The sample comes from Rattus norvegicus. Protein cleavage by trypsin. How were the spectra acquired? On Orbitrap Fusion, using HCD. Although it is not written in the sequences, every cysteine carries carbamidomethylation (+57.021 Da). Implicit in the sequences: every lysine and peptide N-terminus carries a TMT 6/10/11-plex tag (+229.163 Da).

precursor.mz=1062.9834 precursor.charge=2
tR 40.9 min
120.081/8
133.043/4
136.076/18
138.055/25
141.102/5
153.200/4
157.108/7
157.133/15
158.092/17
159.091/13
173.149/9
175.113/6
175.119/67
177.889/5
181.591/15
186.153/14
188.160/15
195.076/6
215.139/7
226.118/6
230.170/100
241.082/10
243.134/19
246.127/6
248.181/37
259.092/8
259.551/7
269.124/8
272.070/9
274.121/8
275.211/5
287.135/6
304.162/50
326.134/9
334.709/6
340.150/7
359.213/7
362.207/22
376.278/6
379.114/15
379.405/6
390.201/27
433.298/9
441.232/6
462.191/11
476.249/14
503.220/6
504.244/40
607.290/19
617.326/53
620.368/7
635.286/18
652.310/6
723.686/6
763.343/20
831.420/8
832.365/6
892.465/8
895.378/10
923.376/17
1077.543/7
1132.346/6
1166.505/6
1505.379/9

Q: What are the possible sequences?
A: CNMQCLEEVDALEER, probability 0.99

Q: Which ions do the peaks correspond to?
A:
175.12 y_1
304.16 y_2
617.33 y_5
831.42 y_7
390.20 b_1
504.24 b_2
635.29 b_3
763.34 b_4
923.38 b_5
157.11 y_1-H2O
158.09 y_1-NH3
287.14 y_2-NH3
362.21 a_1
476.25 a_2
607.29 a_3
895.38 a_5
215.14 LE-CO internal
241.08 EE-H2O internal
243.13 LE internal
246.13 CL-CO internal
259.09 EE internal
274.12 CL internal
133.04 Imm-C(cam)
230.17 intact tag

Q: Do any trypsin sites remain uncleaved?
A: It has none.